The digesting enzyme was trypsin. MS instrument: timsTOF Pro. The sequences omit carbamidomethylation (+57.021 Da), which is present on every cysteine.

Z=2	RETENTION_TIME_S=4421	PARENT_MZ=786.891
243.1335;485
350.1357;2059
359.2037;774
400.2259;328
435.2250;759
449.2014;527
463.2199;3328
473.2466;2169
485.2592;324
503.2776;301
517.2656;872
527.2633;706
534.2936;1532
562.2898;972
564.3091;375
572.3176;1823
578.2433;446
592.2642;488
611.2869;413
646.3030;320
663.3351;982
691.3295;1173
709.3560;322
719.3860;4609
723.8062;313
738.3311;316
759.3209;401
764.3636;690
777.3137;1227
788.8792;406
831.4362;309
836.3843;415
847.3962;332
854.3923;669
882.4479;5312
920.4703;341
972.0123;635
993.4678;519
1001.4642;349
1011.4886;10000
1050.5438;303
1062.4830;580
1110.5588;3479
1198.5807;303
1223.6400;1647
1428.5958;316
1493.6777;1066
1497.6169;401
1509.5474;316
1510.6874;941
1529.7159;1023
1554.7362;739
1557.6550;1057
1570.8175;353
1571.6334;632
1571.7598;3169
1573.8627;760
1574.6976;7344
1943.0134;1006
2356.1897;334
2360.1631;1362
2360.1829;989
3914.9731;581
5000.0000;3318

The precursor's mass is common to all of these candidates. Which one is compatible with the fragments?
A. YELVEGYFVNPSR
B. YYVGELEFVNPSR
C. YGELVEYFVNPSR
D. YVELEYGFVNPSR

C: YGELVEYFVNPSR.

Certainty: 99%
Matched peaks: y(3) +PSR at 359.2037; y(4) +N at 473.2466; y(5) +V at 572.3176; y(6) +F at 719.3860; y(7) +Y at 882.4479; y(8) +E at 1011.4886; y(9) +V at 1110.5588; y(10) +L at 1223.6400; b(3) +YGE at 350.1357; b(4) +L at 463.2199; b(5) +V at 562.2898; b(6) +E at 691.3295; b(7) +Y at 854.3923; b(8) +F at 1001.4642; y(8)-H2O at 993.4678; b(7)-H2O at 836.3843; a(4) at 435.2250; a(5) at 534.2936; a(6) at 663.3351; int EL at 243.1335